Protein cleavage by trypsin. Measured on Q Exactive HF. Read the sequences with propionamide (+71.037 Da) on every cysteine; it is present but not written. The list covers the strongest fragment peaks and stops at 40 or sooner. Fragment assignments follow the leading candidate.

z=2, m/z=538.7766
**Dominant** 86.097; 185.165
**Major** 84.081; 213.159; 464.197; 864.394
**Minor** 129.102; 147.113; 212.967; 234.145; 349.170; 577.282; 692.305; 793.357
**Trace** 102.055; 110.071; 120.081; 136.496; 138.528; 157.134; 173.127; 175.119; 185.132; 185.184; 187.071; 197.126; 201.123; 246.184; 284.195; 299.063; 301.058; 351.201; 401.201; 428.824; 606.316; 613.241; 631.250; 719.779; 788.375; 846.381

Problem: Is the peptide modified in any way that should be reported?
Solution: Yes. Present: deamidation on N7.

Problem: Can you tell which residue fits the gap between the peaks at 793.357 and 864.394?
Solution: Observed 71.037, residue mass 71.037, matched to alanine (A).

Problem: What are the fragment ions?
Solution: 147.113 is y1+ | 234.145 is y2+ | 349.170 is y3+ | 464.197 is y4+ | 577.282 is y5+ | 692.305 is y6+ | 793.357 is y7+ | 864.394 is y8+ | 213.159 is b2+ | 284.195 is b3+ | 129.102 is y1-H2O+ | 846.381 is y8-H2O+ | 185.165 is a2+ | 401.201 is IATD internal | 84.081 is immonium K-NH3 | 86.097 is immonium L/I

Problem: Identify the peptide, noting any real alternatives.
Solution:
1) VIATDIN(deam)DSK, probability 99%

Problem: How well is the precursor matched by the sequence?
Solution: -1.0 ppm, based on a calculated m/z of 538.7771.

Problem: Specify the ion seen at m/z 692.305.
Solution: What appears at m/z 692.305 is y6+, namely the last 6 residues (DINDSK), charge 1+.